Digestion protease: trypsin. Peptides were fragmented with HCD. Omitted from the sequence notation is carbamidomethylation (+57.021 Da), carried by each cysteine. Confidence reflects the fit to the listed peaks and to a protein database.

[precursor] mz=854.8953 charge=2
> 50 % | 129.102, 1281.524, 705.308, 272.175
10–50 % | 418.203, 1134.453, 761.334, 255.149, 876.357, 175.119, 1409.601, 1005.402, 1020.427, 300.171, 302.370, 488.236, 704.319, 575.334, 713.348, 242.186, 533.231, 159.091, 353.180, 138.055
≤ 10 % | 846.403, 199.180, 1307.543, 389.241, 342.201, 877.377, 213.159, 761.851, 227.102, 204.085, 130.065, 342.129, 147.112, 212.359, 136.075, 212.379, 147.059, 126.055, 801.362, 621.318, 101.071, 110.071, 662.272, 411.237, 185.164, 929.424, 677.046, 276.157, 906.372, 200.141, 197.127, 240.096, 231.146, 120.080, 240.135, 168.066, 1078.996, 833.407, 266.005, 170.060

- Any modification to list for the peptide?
  Modifications to report: none.

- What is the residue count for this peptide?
  Number of residues: 14.

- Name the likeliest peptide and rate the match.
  {"WLKFEEDVEDGGER": "99%"}

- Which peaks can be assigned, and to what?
  1281.52  y11
705.31  y12²⁺
272.18  a2
418.20  y4
1134.45  y10
761.33  y7
876.36  y8
175.12  y1
1409.60  y12
1005.40  y9
300.17  b2
575.33  b4
242.19  int(LK)
533.23  y5
159.09  imm(W)
761.85  y13²⁺
662.27  y6
411.24  b3-NH3
120.08  imm(F)
833.41  b6

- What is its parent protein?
  Sodium-driven chloride bicarbonate exchanger (Slc4a10, Q5DTL9, Mus musculus), residues 140 to 153; the same sequence is also encoded elsewhere (other genes: 3).

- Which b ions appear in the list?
  b2, b4 and b6.